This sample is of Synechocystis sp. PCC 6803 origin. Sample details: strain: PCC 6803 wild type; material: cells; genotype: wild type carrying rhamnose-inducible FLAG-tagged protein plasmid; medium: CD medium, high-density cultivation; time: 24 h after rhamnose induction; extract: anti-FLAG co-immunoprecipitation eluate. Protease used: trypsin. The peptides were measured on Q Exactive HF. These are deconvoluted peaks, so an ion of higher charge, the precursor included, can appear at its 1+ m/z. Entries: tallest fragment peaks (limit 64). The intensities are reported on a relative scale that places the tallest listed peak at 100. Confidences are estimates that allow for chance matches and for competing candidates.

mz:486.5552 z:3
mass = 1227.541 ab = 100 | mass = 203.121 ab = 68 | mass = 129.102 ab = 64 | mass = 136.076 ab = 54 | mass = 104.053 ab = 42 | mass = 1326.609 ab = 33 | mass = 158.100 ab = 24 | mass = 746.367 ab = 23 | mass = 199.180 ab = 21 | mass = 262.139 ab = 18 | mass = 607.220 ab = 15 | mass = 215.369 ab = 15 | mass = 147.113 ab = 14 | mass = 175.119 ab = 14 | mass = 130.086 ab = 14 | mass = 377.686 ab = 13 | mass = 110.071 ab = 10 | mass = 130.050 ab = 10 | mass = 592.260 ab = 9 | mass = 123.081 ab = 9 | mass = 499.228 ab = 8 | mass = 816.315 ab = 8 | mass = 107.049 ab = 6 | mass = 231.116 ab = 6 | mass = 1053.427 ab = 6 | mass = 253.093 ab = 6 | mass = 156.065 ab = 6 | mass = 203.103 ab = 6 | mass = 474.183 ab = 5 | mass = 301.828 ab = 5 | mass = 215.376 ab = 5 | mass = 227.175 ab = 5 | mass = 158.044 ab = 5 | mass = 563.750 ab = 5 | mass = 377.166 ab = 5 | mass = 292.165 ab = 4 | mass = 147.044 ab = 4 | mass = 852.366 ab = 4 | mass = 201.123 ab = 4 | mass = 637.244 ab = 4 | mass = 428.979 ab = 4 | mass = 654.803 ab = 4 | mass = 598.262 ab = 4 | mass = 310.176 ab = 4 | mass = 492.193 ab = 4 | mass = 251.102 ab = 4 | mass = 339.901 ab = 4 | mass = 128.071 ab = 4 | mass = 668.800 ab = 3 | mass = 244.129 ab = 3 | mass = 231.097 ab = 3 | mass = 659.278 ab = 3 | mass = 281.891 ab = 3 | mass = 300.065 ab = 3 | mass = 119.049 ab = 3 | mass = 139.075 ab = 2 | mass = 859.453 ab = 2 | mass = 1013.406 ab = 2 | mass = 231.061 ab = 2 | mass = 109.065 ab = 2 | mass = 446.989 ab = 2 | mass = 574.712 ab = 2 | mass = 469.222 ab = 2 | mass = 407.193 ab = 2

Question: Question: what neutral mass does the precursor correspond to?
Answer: 1456.644 Da, from (m/z − 1.00728) × 3.

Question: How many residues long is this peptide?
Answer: 11 residues in total.

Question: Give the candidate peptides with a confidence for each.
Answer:
1. MVTEQDREYMR, probability 99%

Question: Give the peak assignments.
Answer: 175.119 -> y1, 469.222 -> y3, 598.262 -> y4, 377.686 -> y5^2, 499.228 -> y7^2, 563.750 -> y8^2, 1227.541 -> y9, 1326.609 -> y10, 231.116 -> b2, 852.366 -> y6-NH3, 654.803 -> y10-H2O^2, 203.121 -> a2, 201.123 -> internal VT, 203.103 -> internal TE-CO, 231.097 -> internal TE, 474.183 -> internal TEQD, 104.053 -> imm. M, 136.076 -> imm. Y

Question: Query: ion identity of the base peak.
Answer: What appears at m/z 1227.541 is y9, namely the last 9 residues (TEQDREYMR), charge 1+.

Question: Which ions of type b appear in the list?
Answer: b2.